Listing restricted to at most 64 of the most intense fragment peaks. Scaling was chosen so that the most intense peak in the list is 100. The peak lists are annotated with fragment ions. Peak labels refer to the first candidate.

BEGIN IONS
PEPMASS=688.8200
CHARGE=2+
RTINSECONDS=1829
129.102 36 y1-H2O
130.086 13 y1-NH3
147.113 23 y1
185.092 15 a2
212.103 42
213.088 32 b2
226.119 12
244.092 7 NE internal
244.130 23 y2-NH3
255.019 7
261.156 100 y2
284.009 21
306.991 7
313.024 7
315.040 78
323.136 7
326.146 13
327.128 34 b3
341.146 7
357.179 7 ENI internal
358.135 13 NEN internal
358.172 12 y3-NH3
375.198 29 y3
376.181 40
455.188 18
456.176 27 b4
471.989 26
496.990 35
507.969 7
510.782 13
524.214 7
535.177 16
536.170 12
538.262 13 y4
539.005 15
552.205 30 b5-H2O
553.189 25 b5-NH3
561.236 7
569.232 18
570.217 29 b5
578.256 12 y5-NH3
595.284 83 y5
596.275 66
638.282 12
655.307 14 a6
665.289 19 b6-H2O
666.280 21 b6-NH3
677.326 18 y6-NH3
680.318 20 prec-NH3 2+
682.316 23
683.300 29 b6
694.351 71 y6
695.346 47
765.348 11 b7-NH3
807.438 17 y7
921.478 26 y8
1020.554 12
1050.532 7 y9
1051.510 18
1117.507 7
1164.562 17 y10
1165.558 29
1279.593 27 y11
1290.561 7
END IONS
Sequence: PN(+0.98)NENIVGYNNK
Confidence: toss-up
Close rivals: PNN(+0.98)ENIVGYNNK (long shot)
Protein match: Pre-mRNA-processing-splicing factor 8 (PRPF8, Q6P2Q9)
Neutral mass: 1375.625 Da

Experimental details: The sample analysed here came from Homo sapiens. Spectra were acquired by HCD fragmentation.